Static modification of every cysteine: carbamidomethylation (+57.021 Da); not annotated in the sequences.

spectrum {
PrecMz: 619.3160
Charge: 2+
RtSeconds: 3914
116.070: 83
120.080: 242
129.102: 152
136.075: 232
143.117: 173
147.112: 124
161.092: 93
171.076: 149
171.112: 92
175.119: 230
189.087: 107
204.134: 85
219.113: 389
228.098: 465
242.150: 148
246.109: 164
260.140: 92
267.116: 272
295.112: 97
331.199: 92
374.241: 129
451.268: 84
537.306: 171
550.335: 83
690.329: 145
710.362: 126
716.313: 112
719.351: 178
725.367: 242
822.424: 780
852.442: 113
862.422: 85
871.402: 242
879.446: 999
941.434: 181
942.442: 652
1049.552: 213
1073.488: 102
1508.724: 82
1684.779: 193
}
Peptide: STGLGPGMYNLK - 99%
Modifications: none
Monoisotopic mass: 1236.6173 Da
Matched intensity: 58%
Backbone bonds with an ion: 8 of 11
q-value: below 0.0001
Ion assignments:
y1	147.112
y3	374.241
y4	537.306
y6	725.367
y7	822.424
y8	879.446
y10	1049.552
b2	189.087
b3	246.109
y1-H2O	129.102
y8-NH3	862.422
b2-H2O	171.076
b3-H2O	228.098
b11-H2O	1073.488
a2	161.092
int. GL-CO	143.117
int. GL	171.112
int. MY-CO	267.116
int. MY	295.112
immonium Y	136.075

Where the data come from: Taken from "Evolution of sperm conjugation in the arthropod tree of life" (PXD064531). The study traces how sperm conjugation evolved across arthropods and uses comparative proteomics of spermatostyles (sperm conjugate structures) from true bugs to test for molecular convergence with beetles. Spermatostyles pooled from several males were prepared in two replicate samples per species, each split into four gel slices. Digestion enzyme: trypsin. MS instrument: Orbitrap Fusion Lumos.